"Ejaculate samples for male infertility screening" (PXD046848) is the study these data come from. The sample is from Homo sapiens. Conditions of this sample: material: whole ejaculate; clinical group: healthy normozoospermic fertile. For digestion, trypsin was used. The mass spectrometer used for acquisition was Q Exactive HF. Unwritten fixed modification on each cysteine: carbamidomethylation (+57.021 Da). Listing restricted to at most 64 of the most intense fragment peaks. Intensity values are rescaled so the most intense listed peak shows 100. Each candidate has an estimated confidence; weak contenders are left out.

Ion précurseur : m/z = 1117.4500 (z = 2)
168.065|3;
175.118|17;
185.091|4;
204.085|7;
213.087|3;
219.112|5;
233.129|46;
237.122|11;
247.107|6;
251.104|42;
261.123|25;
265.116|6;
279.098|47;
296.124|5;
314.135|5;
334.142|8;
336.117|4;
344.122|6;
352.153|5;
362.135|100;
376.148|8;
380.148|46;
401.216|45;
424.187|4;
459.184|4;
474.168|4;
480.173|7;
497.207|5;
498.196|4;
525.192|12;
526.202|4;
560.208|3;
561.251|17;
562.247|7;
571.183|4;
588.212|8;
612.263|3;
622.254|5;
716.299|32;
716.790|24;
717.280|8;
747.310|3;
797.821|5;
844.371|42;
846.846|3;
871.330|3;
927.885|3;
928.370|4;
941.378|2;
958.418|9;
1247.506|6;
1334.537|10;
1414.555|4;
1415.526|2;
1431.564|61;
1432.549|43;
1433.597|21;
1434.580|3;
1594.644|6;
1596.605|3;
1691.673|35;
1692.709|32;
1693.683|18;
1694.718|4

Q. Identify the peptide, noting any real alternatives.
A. DYTYPYPSECNPWCPER, very high, 99%

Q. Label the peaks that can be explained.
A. 175.118 = y1+ | 401.216 = y3+ | 561.251 = y4+ | 747.310 = y5+ | 844.371 = y6+ | 958.418 = y7+ | 1247.506 = y9+ | 1334.537 = y10+ | 1431.564 = y11+ | 716.299 = y11++ | 1594.644 = y12+ | 797.821 = y12++ | 1691.673 = y13+ | 927.885 = y14++ | 279.098 = b2+ | 380.148 = b3+ | 941.378 = y7-NH3+ | 1414.555 = y11-NH3+ | 362.135 = b3-H2O+ | 525.192 = b4-H2O+ | 622.254 = b5-H2O+ | 251.104 = a2+ | 352.153 = a3+ | 185.091 = int(PS) | 233.129 = int(YP-CO) | 261.123 = int(YP) | 296.124 = int(PSE-H2O) | 314.135 = int(PSE) | 424.187 = int(YPY) | 474.168 = int(PSEC) | 588.212 = int(PSECN)

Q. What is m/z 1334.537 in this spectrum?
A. m/z 1334.537 is due to y10+, that is, the last 10 residues (SECNPWCPER), charge 1+.

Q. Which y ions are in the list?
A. y1, y3, y4, y5, y6, y7, y9, y10, y11, y12, y13 and y14.

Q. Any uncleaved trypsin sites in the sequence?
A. Zero missed sites.